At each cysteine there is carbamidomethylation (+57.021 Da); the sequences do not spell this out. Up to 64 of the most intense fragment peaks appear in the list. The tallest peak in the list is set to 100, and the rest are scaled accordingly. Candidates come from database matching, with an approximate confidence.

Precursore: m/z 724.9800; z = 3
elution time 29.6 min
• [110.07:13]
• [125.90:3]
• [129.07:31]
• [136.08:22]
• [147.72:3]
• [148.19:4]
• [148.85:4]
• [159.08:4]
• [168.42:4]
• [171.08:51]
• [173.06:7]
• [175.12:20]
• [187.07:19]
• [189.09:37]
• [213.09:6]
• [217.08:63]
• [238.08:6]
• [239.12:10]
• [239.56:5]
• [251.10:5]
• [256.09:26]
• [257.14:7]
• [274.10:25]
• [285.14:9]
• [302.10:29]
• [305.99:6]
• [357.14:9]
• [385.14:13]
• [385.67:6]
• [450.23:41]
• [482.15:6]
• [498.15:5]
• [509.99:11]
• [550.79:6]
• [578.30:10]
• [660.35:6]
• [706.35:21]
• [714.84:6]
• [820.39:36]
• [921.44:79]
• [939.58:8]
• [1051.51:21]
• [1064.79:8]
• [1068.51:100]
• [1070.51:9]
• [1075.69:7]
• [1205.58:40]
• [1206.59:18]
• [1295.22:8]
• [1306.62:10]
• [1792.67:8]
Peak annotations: 175.12: y1 +R, 450.23: y4 +SST, 578.30: y5 +Q, 706.35: y6 +Q, 820.39: y7 +N, 921.44: y8 +T, 1068.51: y9 +F, 1205.58: y10 +H, 1306.62: y11 +T, 217.08: b2 +TD, 274.10: b3 +G, 256.09: b3-H2O, 385.14: b4-H2O, 189.09: a2, 159.08: int. GE-CO, 173.06: int. DG, 187.07: int. GE, 239.12: int. TH, 257.14: int. HF-CO, 285.14: int. HF, 302.10: int. DGE, 110.07: imm H, 136.08: imm Y
Peptide: TDGEDADYTHFTNQQSSTR (0.99)
Elemental formula: C88H129N27O38
Bond coverage: 11 of 18
Precursor neutral mass: 2171.918 Da

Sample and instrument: Organism(s): Homo sapiens. The experiment used HCD for fragmentation.